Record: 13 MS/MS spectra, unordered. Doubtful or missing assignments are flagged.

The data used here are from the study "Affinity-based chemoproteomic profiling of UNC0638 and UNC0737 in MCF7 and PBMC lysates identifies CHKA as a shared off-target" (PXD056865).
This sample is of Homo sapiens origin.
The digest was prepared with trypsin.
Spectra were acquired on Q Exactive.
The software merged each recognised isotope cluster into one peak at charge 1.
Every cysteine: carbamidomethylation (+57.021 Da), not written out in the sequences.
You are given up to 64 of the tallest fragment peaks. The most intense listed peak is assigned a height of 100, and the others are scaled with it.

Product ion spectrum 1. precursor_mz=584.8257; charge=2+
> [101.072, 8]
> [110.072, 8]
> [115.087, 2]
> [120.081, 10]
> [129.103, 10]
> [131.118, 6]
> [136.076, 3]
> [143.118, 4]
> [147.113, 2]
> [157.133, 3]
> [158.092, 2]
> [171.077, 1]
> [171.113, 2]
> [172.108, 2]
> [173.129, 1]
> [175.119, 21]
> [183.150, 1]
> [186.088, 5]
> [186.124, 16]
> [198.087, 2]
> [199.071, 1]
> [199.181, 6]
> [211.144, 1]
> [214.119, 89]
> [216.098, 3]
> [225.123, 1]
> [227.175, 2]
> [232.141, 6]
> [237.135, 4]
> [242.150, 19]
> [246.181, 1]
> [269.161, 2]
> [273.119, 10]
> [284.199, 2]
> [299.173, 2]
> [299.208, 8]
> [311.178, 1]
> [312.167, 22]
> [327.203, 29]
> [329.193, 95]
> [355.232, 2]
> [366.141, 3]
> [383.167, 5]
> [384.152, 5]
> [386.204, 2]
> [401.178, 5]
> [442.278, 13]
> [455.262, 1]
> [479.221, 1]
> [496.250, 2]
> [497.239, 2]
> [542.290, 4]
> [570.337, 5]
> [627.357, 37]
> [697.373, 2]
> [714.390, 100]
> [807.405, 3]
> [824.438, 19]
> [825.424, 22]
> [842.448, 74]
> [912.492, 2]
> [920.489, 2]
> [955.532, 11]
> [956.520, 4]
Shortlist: not identified
Measured neutral mass: 1167.637 Da

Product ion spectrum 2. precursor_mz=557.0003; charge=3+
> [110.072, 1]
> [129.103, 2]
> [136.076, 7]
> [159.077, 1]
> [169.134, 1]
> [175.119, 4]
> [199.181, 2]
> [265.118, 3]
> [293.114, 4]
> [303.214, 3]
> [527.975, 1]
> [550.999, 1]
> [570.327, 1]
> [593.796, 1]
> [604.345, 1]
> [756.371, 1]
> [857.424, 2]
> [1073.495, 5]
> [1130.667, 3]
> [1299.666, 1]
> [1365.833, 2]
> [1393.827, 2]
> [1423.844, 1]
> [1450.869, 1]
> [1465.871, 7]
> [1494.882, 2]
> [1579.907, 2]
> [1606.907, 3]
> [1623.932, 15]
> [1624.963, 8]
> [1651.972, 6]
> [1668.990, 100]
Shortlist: unknown
Measured neutral mass: 1667.979 Da

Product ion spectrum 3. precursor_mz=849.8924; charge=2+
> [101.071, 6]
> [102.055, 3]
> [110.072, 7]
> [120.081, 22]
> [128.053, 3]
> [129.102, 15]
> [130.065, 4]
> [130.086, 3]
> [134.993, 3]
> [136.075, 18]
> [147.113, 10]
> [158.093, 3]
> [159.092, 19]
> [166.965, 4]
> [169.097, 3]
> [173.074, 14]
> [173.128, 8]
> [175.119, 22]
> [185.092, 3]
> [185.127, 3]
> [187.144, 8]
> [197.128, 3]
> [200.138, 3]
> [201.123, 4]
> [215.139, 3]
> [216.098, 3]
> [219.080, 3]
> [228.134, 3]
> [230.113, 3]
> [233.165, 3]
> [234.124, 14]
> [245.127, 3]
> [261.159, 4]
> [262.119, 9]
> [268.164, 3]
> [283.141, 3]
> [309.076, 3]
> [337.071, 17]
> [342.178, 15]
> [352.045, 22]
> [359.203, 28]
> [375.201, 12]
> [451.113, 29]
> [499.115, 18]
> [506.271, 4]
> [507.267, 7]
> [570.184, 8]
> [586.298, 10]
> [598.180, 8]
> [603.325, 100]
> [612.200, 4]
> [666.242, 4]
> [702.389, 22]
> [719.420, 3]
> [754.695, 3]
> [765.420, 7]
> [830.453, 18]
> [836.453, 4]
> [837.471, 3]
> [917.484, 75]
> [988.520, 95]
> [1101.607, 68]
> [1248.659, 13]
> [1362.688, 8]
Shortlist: not identified
Measured neutral mass: 1697.770 Da

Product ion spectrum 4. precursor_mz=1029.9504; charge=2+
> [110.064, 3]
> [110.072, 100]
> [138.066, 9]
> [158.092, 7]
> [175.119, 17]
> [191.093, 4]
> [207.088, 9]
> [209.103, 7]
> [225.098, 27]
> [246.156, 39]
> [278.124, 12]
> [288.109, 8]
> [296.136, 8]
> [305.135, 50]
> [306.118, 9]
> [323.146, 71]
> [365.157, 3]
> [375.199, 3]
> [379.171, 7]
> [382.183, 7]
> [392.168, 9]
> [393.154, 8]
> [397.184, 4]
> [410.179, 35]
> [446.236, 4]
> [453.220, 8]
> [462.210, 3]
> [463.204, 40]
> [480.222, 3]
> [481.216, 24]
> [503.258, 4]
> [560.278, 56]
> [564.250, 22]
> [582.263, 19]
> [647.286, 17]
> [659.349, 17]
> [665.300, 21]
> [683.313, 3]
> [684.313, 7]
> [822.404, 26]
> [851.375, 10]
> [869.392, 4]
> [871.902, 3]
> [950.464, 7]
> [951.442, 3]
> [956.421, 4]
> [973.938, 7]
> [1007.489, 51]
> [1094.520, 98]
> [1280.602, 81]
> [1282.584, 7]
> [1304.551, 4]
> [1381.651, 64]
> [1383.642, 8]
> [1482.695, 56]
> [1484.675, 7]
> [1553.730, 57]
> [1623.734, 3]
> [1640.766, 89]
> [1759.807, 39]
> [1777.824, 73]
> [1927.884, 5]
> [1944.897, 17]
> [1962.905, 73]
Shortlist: no peptide assigned
Measured neutral mass: 2057.886 Da

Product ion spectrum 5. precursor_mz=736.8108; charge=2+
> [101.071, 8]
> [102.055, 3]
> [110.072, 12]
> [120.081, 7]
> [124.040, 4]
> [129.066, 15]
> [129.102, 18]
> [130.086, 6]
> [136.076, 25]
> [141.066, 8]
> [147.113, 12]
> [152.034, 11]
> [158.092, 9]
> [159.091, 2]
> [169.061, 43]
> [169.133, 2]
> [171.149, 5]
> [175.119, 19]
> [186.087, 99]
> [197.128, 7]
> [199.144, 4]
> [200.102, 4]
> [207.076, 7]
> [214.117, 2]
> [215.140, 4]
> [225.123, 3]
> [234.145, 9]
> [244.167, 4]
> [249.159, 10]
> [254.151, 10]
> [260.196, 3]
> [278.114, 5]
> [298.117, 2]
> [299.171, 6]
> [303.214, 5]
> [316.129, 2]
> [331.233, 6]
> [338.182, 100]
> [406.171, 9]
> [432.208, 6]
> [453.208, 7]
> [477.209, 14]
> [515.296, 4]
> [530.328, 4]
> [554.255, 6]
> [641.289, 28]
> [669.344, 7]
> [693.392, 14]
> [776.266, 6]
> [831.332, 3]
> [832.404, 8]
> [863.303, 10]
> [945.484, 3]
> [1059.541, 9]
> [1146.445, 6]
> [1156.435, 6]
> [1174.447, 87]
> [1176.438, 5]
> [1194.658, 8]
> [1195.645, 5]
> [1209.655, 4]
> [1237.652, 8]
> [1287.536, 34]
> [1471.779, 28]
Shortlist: no peptide assigned
Measured neutral mass: 1471.607 Da

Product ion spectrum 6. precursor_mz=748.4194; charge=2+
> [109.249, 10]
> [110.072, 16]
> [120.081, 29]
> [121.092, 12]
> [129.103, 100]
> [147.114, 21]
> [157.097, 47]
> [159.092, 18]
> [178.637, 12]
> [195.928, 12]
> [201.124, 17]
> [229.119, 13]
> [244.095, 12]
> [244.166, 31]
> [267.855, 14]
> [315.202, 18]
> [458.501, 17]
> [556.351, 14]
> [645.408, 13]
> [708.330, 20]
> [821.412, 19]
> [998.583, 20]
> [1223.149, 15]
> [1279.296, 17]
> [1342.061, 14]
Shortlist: unknown
Measured neutral mass: 1494.824 Da

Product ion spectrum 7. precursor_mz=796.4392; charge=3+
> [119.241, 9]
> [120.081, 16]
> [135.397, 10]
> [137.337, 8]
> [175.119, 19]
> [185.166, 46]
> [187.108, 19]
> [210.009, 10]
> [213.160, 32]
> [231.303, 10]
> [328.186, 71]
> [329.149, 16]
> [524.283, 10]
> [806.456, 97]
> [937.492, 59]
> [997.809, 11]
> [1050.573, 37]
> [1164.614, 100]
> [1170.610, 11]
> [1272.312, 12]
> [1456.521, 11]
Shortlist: unassigned
Measured neutral mass: 2386.296 Da

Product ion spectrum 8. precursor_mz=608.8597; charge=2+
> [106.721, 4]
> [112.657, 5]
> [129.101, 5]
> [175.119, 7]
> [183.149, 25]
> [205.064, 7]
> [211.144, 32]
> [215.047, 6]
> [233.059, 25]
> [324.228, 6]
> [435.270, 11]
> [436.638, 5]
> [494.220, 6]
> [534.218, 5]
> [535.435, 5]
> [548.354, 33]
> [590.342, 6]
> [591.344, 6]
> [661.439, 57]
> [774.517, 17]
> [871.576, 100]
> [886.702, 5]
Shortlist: unassigned
Measured neutral mass: 1215.705 Da

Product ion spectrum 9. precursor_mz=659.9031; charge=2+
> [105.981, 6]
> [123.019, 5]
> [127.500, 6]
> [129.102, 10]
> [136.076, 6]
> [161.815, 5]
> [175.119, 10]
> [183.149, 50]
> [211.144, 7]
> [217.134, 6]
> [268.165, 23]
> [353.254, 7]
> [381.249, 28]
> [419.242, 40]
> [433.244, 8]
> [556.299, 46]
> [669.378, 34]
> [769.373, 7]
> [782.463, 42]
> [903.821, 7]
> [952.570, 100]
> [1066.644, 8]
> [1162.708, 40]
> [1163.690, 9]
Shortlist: none found
Measured neutral mass: 1317.792 Da

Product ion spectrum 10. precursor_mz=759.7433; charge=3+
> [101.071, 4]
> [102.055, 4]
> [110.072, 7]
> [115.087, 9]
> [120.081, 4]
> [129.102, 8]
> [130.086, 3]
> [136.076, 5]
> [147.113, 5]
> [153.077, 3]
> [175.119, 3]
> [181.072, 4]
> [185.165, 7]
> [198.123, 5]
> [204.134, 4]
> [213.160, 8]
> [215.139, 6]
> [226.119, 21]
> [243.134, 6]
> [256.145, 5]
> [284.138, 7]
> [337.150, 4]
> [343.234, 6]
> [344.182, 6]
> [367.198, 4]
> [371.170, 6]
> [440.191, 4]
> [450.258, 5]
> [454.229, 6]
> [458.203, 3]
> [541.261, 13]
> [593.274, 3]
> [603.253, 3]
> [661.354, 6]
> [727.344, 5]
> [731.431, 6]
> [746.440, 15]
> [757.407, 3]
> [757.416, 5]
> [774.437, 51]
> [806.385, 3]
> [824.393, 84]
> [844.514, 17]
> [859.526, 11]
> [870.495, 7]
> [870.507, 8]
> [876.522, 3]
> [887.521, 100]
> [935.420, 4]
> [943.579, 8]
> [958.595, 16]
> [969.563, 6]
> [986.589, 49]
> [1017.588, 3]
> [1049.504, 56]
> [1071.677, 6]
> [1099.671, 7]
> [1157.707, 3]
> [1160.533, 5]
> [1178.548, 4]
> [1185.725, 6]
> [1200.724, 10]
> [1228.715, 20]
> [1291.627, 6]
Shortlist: unassigned
Measured neutral mass: 2276.208 Da

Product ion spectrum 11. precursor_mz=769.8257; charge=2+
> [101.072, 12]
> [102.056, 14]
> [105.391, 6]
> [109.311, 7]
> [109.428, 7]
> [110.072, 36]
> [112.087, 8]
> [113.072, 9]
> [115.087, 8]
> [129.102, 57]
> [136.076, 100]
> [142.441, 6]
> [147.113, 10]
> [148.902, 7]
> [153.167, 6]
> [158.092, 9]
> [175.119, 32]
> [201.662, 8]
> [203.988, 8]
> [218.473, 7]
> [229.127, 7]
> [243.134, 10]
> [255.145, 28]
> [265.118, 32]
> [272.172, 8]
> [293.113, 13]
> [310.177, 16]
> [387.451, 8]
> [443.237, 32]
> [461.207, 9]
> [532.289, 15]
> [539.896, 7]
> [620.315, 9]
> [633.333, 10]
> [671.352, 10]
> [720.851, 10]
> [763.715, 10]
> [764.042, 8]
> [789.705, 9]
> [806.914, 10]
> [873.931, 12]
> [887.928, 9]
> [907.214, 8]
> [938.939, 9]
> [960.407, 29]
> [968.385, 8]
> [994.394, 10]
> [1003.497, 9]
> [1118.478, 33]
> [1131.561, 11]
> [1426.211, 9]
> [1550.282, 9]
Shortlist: none found
Measured neutral mass: 1537.637 Da

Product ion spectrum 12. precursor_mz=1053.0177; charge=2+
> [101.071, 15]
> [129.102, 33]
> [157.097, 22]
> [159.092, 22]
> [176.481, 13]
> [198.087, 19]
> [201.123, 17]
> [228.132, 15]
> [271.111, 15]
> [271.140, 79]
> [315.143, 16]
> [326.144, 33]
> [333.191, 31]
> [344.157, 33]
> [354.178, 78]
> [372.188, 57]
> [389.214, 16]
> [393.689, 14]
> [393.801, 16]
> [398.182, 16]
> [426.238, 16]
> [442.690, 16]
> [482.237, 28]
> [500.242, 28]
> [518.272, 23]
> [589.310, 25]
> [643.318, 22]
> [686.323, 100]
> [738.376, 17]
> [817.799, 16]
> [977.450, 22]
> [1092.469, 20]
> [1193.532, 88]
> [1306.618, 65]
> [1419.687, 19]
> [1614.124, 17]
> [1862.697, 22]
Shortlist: not identified
Measured neutral mass: 2104.021 Da

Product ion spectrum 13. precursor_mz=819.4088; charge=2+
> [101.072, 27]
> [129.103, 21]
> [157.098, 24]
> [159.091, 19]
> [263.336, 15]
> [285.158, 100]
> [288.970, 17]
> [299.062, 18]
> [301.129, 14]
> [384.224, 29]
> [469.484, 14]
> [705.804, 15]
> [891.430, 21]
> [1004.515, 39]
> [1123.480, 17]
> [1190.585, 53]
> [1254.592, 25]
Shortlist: {"GVQVSAAAGDFKATCR": "toss-up"}
Measured neutral mass: 1636.803 Da
Fragment assignments: [(101.07, "imm(Q)"), (129.10, "a2"), (157.10, "b2"), (285.16, "b3"), (384.22, "b4"), (1254.59, "y12")]